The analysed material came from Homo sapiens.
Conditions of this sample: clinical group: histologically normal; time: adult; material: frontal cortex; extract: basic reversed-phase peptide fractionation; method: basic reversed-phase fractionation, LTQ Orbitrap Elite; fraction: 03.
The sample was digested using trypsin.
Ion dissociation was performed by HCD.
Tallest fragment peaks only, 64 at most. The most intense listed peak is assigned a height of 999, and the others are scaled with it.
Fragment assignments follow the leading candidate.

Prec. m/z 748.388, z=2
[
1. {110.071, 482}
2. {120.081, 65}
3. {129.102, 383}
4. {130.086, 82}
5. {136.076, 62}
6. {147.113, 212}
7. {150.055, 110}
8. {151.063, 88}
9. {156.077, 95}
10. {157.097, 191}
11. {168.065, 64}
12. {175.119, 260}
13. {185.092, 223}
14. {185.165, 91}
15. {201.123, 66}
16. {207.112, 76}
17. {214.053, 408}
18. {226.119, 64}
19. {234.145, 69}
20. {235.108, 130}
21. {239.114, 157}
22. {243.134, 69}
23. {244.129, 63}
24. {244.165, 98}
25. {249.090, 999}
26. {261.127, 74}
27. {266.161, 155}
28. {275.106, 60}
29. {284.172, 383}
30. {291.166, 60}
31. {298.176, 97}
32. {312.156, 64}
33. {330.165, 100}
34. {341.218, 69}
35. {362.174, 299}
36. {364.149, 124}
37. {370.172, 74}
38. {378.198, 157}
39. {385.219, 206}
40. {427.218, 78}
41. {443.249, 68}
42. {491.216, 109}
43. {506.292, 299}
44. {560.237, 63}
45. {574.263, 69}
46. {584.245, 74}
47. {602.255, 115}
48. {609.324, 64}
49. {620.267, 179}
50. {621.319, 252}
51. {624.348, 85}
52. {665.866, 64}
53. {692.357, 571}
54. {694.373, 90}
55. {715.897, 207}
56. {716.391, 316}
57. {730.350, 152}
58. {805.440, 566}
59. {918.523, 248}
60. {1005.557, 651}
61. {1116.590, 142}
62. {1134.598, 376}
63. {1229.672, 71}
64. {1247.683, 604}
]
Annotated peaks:
  147.11 y1
  234.15 y2
  291.17 y3
  378.20 y4
  506.29 y5
  621.32 y6
  692.36 y7
  805.44 y8
  918.52 y9
  1005.56 y10
  1134.60 y11
  1247.68 y12
  624.35 y12++
  249.09 b2
  362.17 b3
  491.22 b4
  129.10 y1-H2O
  130.09 y1-NH3
  1116.59 y11-H2O
  1229.67 y12-H2O
  185.09 b2-CH4SO
  298.18 b3-CH4SO
  427.22 b4-CH4SO
  560.24 b5-H2O
  716.39 prec-CH4SO++
  201.12 int. SL
  243.13 int. LE
  244.13 int. DK
  261.13 int. M(+15.99)L
  312.16 int. LES-H2O
  330.17 int. LES
  443.25 int. LESL
Peptide: TM(+15.99)LESLIADKSGSK, 0.99
Calculated mass: 1494.7600 Da | Order not fixed by the main ion series: T1-M2